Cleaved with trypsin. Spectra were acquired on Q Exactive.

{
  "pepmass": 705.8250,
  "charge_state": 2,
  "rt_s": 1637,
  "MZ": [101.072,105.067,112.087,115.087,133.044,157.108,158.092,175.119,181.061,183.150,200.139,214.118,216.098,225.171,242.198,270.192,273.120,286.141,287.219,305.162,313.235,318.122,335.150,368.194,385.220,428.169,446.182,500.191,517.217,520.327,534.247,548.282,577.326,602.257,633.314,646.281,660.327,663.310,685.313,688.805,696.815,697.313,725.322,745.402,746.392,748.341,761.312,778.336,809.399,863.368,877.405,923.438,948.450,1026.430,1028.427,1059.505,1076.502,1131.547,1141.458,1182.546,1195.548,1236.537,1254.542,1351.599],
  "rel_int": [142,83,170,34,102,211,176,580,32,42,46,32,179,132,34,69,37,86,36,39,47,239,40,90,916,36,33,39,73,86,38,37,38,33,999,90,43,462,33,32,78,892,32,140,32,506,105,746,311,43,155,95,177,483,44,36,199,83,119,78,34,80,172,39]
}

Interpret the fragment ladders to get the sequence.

The precursor at m/z 705.8250 with charge 2+ has a neutral mass of 1409.635 Da.

y ions in order from the C-terminus, measured from water plus a proton (19.018):
y1 175.119: +156.101 = R
y2 335.150: +160.031 = C(+57.02)
y4 534.247: +199.097 = a gap that may be A + Q (this step gives no order)
y5 633.314: +99.067 = V
y6 748.341: +115.027 = D
y7 863.368: +115.027 = D
y8 1026.430: +163.062 = Y
y9 1141.458: +115.028 = D
y10 1254.542: +113.084 = L/I
How far from the last y ion to MH+? 156.10 = R

b ions read from the N-terminal end; the starting point is a proton (1.007):
b2 270.192: +269.185 = a gap that may be L/I + R (this step gives no order)
b3 385.220: +115.028 = D
b4 548.282: +163.062 = Y
b5 663.310: +115.028 = D
b6 778.336: +115.026 = D
b7 877.405: +99.069 = V
b8 948.450: +71.045 = A
b9 1076.502: +128.052 = Q
b10 1236.537: +160.035 = C(+57.02)
Remainder from the last b ion to MH+ minus water: 156.10 = R

The matching peptide is RIDYDDVAQC(+57.02)R; 1409.636 Da is its calculated mass. The masses do not tell L from I, so that choice is not read from the ladders.

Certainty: very high, 99%
Peak assignments: 175.119: y1; 335.150: y2; 534.247: y4; 633.314: y5; 748.341: y6; 863.368: y7; 1026.430: y8; 1141.458: y9; 1254.542: y10; 270.192: b2; 385.220: b3; 548.282: b4; 663.310: b5; 778.336: b6; 877.405: b7; 948.450: b8; 1076.502: b9; 1236.537: b10; 157.108: y1-H2O; 158.092: y1-NH3; 318.122: y2-NH3; 446.182: y3-NH3; 517.217: y4-NH3; 368.194: b3-NH3; 646.281: b5-NH3; 761.312: b6-NH3; 242.198: a2; 696.815: p-H2O++; 697.313: p-NH3++; 286.141: int. DVA; 101.072: imm. Q; 112.087: imm. R-NH3; 133.044: imm. C(cam)